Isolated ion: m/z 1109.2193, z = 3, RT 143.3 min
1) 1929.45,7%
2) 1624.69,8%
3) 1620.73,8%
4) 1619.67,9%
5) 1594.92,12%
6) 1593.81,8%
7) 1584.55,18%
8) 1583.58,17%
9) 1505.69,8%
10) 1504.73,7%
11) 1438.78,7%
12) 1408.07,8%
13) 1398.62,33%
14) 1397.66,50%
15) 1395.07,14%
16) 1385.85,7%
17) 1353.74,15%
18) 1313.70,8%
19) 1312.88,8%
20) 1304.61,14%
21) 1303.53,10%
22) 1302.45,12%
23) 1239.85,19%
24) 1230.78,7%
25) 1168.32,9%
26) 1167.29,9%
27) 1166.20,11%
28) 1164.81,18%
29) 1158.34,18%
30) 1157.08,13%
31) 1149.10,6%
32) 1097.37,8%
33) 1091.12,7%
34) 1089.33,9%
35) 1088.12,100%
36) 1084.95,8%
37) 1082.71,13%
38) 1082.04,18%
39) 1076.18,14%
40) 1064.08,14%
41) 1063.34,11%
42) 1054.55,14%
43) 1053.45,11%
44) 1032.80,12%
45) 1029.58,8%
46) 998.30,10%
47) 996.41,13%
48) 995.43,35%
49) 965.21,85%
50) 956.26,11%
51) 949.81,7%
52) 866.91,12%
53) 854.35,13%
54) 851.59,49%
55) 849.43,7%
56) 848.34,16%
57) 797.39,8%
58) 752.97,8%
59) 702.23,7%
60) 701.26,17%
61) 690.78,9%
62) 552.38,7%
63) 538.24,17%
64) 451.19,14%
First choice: TELNYK(tmtpro)NTEPVLDSDGSYFM(ox)YSK(tmtpro) - confident
Modified residues: a TMTpro tag on K6, oxidation on M20 and a TMTpro tag on K23
Molecular formula: C136[13C]14H227N29[15N]4O49S
Mass error: +0.1 ppm
Matched intensity: 53%
Bonds covered: 13 of 22
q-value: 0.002
Stretches of unproven order: T1-K6, N7-T8, P10-V11, S14-D15, G16-S17
Explained peaks:
965.21  y14 2+
1397.66  b9
995.43  y5
1398.62  b9 isotope
1239.85  b19 2+
1158.34  y6
538.24  y2
701.26  y3
848.34  y4
451.19  y1
1304.61  b20-NH3 2+ or b20-H2O 2+
1395.07  b21 2+
854.35  b12 2+
996.41  y5 isotope
1157.08  b18-H2O 2+
866.91  y12 2+
1302.45  y8
1166.20  b18 2+
1053.45  b6
1303.53  y8 isotope
1619.67  y11
1084.95  b17 2+
752.97  y10 2+
1593.81  b11
1620.73  y11 isotope
1029.58  y15 2+
797.39  b11 2+
1312.88  b20 2+
1505.69  y10 isotope
702.23  y3 isotope
1504.73  y10
849.43  y4 isotope

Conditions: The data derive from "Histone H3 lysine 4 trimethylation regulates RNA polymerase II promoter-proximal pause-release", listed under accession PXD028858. The sample analysed here came from Mus musculus. Sample details: strain: E14 embryonic stem cells, DPY30-mAID; material: cells; extract: immunoprecipitate; mixed conditions: vehicle (DMSO) 0 h and auxin 8 h; anti-RNA polymerase II and IgG control pull-downs. Peptides were generated by digestion with trypsin. Fragment spectra were generated by CID and measured on Orbitrap Fusion Lumos. Fragment masses are of low resolution, good to about 0.5 m/z.